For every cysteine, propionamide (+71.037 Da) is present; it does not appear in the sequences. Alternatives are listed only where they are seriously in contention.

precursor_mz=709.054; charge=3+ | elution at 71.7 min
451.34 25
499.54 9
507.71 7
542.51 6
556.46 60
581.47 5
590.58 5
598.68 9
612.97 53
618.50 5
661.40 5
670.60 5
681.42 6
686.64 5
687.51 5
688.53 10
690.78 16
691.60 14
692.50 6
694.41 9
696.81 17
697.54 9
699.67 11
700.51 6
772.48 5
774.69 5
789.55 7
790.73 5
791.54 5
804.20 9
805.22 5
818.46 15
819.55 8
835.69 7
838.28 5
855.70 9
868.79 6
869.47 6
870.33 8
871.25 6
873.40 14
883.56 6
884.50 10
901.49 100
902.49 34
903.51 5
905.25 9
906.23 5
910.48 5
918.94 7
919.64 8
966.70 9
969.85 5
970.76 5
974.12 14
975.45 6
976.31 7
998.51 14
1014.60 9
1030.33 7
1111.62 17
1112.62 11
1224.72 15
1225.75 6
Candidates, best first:
1. KVVEEDAINILPVWMVNR, confident, 99%
Molecular formula: C96H157N25O27S
Explained intensity: 53%
Backbone bonds with an ion: 9 of 17
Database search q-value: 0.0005
Order taken from the database: K1-E4, E5-I8, V13-W14, N17-R18
Annotation: 451.34 y7²⁺; 556.46 b10²⁺; 612.97 b11²⁺; 661.40 b12²⁺; 804.20 b14²⁺; 835.69 y14²⁺; 869.47 b15²⁺; 883.56 y7-H2O; 884.50 b8; 901.49 y7; 902.49 y7 M+1; 918.94 b16²⁺; 998.51 b9; 1014.60 y8; 1111.62 b10; 1112.62 b10 M+1; 1224.72 b11; 1225.75 b11 M+1

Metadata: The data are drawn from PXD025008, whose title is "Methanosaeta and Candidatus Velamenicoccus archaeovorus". Proteolytic enzyme: trypsin. Mass spectrometer LTQ Orbitrap Velos, fragmentation CID. MS2 resolution: low (0.5 m/z tolerance).